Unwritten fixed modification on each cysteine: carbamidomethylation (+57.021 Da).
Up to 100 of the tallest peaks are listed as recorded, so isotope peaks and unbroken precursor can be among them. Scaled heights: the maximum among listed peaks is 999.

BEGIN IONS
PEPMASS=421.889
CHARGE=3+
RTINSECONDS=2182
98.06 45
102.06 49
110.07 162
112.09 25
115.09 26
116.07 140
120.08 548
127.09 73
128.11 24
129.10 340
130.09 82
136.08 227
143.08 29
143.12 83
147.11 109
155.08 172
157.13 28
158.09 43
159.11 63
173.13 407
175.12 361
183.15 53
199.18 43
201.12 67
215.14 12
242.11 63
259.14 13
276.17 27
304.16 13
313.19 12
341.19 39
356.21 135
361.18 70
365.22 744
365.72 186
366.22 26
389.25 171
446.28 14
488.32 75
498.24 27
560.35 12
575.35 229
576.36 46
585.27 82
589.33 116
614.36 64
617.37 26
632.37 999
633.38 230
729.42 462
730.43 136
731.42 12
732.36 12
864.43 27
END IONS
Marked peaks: 175.12 -> y_1, 129.10 -> b_2(2+), 632.37 -> b_5, 729.42 -> b_6, 365.22 -> b_6(2+), 158.09 -> y_1-NH3, 614.36 -> b_5-H2O, 356.21 -> b_6-H2O(2+), 102.06 -> E immonium, 112.09 -> R-NH3 immonium, 120.08 -> F immonium, 365.72 -> b_6(2+) isotope, 366.22 -> b_6(2+) 2nd isotope, 633.38 -> b_5 isotope, 730.43 -> b_6 isotope
Best candidate: KKEVFPCEAR [35%] / TIDGGSTGTVSIR [30%]
Different peptides fit this precursor.

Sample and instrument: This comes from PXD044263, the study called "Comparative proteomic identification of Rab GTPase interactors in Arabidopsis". The sample material stems from Arabidopsis thaliana. Sample details: strain: Col-0; material: roots; treatment: naphthyl acetic acid; dose: 5 µM; time: 3 days after treatment (17 days growth); medium: 0.3x Murashige and Skoog, 1% sucrose, liquid; extract: anti-GFP co-immunoprecipitation of crosslinked microsomes. The peptides result from digestion with trypsin. For these measurements the instrument was Q Exactive.